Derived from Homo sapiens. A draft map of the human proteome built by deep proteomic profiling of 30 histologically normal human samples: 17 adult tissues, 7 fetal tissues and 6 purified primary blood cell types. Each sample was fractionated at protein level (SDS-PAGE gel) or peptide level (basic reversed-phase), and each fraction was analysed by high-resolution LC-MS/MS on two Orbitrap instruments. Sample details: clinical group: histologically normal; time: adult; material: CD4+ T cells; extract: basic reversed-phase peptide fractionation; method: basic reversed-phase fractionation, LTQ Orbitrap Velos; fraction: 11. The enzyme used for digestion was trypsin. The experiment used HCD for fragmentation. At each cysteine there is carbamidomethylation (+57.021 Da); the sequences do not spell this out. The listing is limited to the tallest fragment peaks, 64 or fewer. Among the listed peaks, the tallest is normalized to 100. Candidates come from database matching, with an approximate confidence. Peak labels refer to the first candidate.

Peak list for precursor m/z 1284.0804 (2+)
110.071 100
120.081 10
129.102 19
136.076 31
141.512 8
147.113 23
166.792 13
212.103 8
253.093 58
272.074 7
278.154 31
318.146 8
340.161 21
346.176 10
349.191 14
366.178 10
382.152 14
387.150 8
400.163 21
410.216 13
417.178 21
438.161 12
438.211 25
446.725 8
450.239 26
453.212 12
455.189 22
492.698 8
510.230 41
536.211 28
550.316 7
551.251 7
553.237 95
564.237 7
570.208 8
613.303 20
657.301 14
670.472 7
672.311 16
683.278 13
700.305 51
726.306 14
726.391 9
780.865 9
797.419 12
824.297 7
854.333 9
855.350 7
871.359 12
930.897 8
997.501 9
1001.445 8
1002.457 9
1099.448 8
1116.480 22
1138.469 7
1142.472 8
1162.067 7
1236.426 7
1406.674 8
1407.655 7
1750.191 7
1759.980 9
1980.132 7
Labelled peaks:
- Imm-H, 110.071
- Imm-F, 120.081
- y(1)-H2O, 129.102
- Imm-Y, 136.076
- y(1), 147.113
- internal PN, 212.103
- internal HD, 253.093
- y(2), 278.154
- internal PNQ, 340.161
- y(3), 349.191
- internal IHD, 366.178
- internal DAEA, 387.150
- internal HDF, 400.163
- a(4), 410.216
- internal DFPG, 417.178
- b(4), 438.211
- y(4), 450.239
- internal SIHD, 453.212
- internal DPNQ, 455.189
- b(5), 553.237
- y(5), 613.303
- a(6), 672.311
- b(6), 700.305
- y(6), 726.391
- y(7), 797.419
- y(9), 997.501
- b(9), 1001.445
- b(9)+i, 1002.457
- b(10), 1116.480
Candidate sequences:
#1 (carb)-GSIHDFPGFDPNQDAEALYTAMK | 99%
PTMs: carbamylation on the N-terminus; Monoisotopic mass: 2566.1435 Da; Bonds covered: 13 of 22; Protein match: Annexin A6 (ANXA6, P08133); Residues: 12-34; Measured neutral mass: 2566.146 Da; Order taken from the database: G1-H4, P7-F9, P11-D14, A15-E16